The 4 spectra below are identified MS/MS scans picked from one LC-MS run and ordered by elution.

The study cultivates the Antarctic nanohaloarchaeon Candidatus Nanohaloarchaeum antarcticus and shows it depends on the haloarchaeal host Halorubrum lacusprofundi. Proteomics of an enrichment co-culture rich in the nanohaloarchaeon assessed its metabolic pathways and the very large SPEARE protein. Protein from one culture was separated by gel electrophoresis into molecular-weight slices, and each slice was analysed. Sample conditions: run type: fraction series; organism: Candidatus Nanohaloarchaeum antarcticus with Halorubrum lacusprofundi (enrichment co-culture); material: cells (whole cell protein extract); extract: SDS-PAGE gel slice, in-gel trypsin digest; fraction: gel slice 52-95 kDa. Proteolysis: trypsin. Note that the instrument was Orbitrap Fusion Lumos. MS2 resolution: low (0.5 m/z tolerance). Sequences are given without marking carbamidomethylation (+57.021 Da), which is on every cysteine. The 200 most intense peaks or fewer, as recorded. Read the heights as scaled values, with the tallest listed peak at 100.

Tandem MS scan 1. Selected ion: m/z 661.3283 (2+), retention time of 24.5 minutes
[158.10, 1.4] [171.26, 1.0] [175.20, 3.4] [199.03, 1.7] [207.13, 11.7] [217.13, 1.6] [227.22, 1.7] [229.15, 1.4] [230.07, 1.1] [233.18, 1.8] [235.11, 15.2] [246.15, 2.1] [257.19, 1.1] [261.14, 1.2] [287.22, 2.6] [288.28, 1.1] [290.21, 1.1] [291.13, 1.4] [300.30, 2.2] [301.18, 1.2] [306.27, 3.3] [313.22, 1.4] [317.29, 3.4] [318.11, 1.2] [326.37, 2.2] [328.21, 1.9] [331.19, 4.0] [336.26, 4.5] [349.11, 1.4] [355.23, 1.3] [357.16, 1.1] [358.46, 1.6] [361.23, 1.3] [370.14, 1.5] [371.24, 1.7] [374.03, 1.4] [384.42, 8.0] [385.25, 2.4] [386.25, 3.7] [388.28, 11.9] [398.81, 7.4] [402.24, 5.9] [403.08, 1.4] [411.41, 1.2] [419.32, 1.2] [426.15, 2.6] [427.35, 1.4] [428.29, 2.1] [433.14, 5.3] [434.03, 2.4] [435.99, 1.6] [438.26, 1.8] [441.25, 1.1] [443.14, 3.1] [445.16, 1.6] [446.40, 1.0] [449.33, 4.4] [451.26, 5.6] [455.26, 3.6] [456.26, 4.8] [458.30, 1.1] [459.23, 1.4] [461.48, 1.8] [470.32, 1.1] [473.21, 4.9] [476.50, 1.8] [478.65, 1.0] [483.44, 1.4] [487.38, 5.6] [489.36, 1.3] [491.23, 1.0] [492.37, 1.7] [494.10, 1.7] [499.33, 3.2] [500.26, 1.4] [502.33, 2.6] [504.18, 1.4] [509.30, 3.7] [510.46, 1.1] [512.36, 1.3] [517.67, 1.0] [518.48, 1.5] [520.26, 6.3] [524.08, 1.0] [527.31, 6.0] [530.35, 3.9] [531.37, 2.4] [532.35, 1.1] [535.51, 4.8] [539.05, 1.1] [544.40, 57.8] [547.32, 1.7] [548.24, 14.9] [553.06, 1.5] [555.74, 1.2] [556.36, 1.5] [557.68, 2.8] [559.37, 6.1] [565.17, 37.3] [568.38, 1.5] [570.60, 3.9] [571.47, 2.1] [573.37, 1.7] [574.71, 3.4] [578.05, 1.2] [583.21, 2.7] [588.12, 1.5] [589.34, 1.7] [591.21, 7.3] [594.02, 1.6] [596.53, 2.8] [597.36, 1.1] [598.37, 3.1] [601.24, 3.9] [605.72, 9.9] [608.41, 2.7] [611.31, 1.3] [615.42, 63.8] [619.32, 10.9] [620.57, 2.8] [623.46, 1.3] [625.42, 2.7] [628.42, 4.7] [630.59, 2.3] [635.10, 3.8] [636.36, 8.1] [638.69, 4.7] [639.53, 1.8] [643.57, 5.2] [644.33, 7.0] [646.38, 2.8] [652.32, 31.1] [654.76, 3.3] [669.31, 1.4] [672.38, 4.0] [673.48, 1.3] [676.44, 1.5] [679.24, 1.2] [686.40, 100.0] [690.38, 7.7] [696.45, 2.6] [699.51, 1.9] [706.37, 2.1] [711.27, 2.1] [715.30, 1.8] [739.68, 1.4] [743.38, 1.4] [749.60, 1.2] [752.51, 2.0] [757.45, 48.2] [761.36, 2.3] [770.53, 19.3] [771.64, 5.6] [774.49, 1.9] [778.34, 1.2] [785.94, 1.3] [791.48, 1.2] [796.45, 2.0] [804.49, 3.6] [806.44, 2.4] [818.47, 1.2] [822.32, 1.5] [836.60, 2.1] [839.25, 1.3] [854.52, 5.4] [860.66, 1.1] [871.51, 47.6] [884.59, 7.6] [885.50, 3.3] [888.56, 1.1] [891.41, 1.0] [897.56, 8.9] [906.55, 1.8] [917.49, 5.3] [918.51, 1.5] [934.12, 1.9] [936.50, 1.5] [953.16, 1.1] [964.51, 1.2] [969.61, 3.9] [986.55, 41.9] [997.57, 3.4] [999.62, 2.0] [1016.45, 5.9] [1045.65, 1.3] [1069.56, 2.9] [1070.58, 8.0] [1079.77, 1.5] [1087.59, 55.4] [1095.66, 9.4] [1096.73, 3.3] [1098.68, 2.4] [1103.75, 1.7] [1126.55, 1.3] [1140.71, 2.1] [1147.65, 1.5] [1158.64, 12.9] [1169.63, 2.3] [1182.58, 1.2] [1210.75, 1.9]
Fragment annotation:
175.20,y1
207.13,a2
235.11,b2
246.15,y2
317.29,y3
336.26,b3
388.28,y4
433.14,b4-H2O
451.26,b4
487.38,y5
527.31,y6-NH3
544.40,y6
548.24,b5-NH3
565.17,b5
598.37,y7-NH3
615.42,y7
619.32,b6-NH3
636.36,b6
652.32,prec-H2O(2+)
686.40,y8
690.38,b7-NH3
757.45,y9
761.36,b8-NH3
854.52,y10-NH3
871.51,y10
917.49,b10-NH3
918.51,b10-NH3 13C
986.55,y11
1069.56,y12-H2O
1070.58,y12-NH3
1087.59,y12
1140.71,y13-H2O
1158.64,y13
Likeliest peptide: YATDNAAAGVAAAR
How sure: near certain
Other candidates: -
PTMs: none
Elemental formula: C55H88N18O20
Monoisotopic mass: 1320.6422 Da
Intensity explained: 60%
Cleavages seen: 13 of 13

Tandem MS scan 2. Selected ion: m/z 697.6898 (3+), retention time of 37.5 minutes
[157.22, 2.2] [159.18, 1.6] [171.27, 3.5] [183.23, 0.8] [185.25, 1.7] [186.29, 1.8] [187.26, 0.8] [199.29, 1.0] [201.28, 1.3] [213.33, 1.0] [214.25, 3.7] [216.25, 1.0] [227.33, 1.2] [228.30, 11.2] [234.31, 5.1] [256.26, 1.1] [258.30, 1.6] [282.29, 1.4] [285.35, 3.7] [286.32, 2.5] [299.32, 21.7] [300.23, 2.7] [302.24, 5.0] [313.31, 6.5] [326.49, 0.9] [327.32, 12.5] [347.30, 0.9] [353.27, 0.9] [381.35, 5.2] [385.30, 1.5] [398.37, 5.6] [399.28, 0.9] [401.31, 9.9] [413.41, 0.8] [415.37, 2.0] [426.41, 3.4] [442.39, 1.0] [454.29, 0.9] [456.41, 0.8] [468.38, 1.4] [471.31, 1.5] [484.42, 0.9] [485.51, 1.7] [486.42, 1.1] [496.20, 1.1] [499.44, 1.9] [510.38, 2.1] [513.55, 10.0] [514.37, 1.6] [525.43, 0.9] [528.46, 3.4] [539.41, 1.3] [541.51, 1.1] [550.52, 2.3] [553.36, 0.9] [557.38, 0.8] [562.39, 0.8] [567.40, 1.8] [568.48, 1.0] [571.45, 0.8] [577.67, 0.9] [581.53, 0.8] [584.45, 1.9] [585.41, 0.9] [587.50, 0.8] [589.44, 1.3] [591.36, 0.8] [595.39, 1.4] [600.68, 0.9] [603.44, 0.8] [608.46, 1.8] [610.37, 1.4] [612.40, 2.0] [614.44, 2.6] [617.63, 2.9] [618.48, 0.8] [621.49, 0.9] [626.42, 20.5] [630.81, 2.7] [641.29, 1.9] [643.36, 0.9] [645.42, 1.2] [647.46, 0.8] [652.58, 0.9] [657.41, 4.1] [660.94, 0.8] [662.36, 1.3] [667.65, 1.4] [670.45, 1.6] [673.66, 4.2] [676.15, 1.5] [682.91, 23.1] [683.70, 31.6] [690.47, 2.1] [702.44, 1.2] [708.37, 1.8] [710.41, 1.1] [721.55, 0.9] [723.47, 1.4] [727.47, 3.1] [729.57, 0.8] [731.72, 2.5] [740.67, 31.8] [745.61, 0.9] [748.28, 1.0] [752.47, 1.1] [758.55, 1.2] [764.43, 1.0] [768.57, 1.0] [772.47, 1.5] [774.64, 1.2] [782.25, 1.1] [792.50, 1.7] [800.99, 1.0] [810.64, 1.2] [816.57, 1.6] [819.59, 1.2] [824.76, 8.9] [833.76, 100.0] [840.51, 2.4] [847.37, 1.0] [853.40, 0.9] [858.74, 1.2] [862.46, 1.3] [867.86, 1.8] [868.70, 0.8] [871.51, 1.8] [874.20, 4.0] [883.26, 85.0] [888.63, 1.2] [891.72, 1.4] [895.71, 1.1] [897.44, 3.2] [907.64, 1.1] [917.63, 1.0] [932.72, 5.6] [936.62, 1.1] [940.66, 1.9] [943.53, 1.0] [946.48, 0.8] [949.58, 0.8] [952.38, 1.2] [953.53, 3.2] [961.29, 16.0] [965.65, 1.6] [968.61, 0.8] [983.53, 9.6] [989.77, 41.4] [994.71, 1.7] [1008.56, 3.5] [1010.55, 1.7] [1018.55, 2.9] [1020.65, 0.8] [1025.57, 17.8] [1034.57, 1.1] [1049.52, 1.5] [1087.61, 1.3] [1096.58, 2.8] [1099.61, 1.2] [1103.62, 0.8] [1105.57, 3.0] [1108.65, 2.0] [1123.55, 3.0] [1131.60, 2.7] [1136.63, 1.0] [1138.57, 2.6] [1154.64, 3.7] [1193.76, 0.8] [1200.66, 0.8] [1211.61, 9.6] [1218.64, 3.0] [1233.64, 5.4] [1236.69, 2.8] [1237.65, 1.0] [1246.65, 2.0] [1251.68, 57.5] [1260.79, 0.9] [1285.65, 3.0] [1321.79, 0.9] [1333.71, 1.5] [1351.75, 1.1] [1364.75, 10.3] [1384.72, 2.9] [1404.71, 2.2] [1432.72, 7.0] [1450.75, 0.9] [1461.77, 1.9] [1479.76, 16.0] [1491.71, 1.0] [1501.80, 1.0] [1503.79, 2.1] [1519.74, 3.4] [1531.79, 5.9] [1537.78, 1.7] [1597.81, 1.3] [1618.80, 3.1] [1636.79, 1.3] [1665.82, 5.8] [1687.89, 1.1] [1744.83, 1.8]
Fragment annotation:
171.27,b2
228.30,b3
234.31,y2
299.32,a4
327.32,b4
381.35,y3
398.37,a5
426.41,b5
510.38,y4-H2O
513.55,y8(2+)
528.46,y4
612.40,b6
626.42,y10(2+)
657.41,y5
682.91,y11(2+)
727.47,b7
740.67,y12(2+)
824.76,y13-H2O(2+) or y13-NH3(2+)
833.76,y13(2+)
840.51,b8
883.26,y14(2+)
932.72,y15(2+)
961.29,y16(2+)
989.77,y17(2+)
1008.56,y8-NH3
1025.57,y8
1154.64,y9
1233.64,y10-H2O
1251.68,y10
1364.75,y11
1479.76,y12
1665.82,y13
Likeliest peptide: LGGVVWDLPEPRDEFFSK
How sure: near certain
Other candidates: -
PTMs: none
Elemental formula: C98H143N23O28
Monoisotopic mass: 2090.0473 Da
Intensity explained: 63%
Cleavages seen: 14 of 17

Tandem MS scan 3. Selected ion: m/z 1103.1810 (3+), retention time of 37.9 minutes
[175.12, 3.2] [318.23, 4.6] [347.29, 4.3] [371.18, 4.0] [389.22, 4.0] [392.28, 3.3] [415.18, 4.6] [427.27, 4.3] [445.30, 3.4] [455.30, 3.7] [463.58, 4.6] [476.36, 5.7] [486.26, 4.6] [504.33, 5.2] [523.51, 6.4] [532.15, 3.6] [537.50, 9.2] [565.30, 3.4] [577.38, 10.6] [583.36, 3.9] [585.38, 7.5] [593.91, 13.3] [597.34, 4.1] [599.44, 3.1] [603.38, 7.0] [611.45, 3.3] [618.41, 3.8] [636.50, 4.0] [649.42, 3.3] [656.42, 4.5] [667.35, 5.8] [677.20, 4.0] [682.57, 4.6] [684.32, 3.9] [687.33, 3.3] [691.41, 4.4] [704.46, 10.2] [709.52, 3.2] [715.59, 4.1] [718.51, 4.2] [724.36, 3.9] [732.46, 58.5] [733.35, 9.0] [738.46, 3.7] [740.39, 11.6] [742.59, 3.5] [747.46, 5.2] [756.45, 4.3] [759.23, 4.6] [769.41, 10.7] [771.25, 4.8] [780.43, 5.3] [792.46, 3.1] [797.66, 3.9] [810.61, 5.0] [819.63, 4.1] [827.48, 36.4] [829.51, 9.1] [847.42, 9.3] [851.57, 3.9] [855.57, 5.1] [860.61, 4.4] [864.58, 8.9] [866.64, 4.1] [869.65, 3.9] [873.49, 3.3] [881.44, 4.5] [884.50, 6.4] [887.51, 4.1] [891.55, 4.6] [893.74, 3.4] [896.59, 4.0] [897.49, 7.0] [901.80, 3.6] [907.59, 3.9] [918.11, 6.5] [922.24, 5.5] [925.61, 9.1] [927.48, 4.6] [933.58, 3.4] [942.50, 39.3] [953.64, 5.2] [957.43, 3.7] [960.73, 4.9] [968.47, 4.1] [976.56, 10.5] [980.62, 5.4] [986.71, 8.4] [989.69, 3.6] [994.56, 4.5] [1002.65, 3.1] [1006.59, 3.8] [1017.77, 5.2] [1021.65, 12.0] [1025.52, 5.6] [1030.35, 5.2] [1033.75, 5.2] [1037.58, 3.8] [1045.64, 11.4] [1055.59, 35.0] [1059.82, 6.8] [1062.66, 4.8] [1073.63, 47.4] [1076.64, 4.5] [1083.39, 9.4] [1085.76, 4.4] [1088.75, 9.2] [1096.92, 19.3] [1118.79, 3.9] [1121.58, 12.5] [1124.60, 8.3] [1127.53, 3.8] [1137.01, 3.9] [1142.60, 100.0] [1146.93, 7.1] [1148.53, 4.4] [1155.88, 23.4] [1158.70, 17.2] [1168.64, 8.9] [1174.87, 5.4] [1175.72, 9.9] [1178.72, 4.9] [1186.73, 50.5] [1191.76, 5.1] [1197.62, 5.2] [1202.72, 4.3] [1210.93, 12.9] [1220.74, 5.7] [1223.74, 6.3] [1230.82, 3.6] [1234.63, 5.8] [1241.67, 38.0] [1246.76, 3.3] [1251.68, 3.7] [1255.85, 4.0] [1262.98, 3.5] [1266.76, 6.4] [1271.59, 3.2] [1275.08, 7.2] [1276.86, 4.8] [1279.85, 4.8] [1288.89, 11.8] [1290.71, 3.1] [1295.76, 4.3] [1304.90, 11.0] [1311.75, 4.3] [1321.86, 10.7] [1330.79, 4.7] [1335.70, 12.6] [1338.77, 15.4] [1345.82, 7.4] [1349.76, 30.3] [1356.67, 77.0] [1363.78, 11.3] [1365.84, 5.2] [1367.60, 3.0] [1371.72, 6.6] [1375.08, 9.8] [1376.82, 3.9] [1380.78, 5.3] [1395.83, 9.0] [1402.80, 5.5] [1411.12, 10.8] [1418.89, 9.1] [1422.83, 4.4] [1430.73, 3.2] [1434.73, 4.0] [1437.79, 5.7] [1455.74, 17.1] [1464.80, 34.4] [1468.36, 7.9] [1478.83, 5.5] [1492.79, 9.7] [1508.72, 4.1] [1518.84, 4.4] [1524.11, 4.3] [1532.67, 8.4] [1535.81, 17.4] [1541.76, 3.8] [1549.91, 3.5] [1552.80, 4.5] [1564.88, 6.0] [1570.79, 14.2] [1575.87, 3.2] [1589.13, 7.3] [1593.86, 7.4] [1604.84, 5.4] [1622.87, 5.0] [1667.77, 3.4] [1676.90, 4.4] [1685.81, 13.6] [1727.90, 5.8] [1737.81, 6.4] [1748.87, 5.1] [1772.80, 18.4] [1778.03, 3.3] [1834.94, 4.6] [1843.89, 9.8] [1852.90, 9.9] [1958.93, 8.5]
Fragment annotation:
175.12,y1
318.23,b3
347.29,y3
476.36,y4
537.50,b9(2+)
577.38,y5
593.91,b10(2+)
603.38,b5
704.46,a6
732.46,b6
733.35,b6 13C
740.39,y6
827.48,y7
829.51,b7
942.50,y8
976.56,b17(2+)
1037.58,y9-H2O
1045.64,a9
1055.59,y9
1073.63,b9
1083.39,b19(2+)
1124.60,y10-H2O
1142.60,y10
1158.70,a10
1168.64,b10-H2O
1186.73,b10
1241.67,y11
1288.89,y23(2+)
1338.77,y12-H2O
1349.76,b11
1356.67,y12
1437.79,y13-H2O
1455.74,y13
1464.80,b12
1518.84,b13-NH3
1535.81,b13
1570.79,y14
1622.87,b14
1685.81,y15
1737.81,b15
1772.80,y16
1843.89,y17
1852.90,b16
1958.93,y18
Likeliest peptide: FAVREEPPFLYDASDDVDVSLDSYTETAR
How sure: near certain
Other candidates: -
PTMs: none
Elemental formula: C146H215N35O53
Monoisotopic mass: 3306.5204 Da
Intensity explained: 50%
Cleavages seen: 23 of 28

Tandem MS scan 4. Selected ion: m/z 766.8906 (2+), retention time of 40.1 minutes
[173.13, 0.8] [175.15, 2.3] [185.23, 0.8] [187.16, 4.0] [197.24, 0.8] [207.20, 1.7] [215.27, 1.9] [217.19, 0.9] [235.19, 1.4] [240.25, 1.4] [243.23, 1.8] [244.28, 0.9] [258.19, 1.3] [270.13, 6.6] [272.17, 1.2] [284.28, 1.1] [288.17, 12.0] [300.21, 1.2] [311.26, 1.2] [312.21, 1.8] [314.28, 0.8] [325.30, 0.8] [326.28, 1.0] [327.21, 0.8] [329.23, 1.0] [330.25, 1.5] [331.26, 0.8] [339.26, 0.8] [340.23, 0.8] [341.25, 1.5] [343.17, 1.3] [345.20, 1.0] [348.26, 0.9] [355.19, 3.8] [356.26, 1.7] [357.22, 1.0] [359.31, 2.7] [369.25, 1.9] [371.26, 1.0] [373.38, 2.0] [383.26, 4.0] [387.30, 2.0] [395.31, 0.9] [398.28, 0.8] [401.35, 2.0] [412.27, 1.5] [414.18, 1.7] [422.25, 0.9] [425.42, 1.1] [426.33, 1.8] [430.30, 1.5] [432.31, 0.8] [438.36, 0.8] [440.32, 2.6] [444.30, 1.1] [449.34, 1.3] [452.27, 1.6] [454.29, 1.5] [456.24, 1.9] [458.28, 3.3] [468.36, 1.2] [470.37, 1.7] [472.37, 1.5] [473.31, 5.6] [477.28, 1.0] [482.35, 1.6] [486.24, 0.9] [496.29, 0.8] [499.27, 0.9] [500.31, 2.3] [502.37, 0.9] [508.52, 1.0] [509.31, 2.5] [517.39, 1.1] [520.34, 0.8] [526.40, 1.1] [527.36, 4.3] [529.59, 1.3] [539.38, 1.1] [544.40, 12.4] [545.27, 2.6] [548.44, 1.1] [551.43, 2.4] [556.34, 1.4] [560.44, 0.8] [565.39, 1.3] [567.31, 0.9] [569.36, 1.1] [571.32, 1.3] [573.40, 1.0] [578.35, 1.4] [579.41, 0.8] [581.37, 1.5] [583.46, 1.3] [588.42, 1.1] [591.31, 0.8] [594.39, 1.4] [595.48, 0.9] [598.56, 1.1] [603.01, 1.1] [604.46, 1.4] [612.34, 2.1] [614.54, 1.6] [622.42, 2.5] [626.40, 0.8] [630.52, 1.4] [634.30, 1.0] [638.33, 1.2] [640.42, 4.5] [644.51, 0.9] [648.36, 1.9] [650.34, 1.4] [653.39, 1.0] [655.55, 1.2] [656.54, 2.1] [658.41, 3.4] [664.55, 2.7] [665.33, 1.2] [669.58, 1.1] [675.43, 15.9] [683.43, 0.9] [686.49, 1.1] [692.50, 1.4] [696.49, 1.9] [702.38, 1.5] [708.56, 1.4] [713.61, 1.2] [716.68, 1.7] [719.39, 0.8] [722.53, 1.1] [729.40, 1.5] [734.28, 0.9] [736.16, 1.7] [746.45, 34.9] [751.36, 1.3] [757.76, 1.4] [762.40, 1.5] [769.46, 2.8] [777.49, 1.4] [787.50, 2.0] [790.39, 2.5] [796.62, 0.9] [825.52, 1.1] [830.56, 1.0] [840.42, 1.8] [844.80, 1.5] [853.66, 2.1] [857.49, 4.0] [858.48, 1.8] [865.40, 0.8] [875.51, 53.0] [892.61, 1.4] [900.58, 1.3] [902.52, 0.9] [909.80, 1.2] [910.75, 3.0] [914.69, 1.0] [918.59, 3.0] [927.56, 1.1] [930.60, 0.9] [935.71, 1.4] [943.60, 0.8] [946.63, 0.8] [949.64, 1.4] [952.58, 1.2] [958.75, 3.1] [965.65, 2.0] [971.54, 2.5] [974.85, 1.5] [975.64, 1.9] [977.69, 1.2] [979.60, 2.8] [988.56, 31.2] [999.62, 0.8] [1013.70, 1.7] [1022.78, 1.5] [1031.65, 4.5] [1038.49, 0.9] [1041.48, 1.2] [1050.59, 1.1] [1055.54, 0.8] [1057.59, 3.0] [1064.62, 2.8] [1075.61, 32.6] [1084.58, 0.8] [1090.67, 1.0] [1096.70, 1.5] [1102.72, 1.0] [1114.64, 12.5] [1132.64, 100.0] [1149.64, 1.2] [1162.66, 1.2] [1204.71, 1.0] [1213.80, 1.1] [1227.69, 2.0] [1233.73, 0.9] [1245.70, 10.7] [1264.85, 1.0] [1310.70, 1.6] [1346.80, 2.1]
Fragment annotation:
175.15,y1
187.16,b2
270.13,b3-H2O
288.17,b3 or y2
359.31,y3
373.38,a4
383.26,b4-H2O
401.35,b4
440.32,b5-H2O
458.28,b5
473.31,y4
544.40,y5
545.27,b6
640.42,b7-H2O
675.43,y6
746.45,y7
769.46,b8-H2O
857.49,y8-H2O
875.51,y8
988.56,y9
1057.59,y10-H2O
1075.61,y10
1114.64,y11-H2O
1132.64,y11
1245.70,y12
1346.80,y13
Likeliest peptide: ADTLGSLEAMANALR
How sure: near certain
Other candidates: -
PTMs: none
Elemental formula: C63H109N19O23S
Monoisotopic mass: 1531.7664 Da
Intensity explained: 60%
Cleavages seen: 12 of 14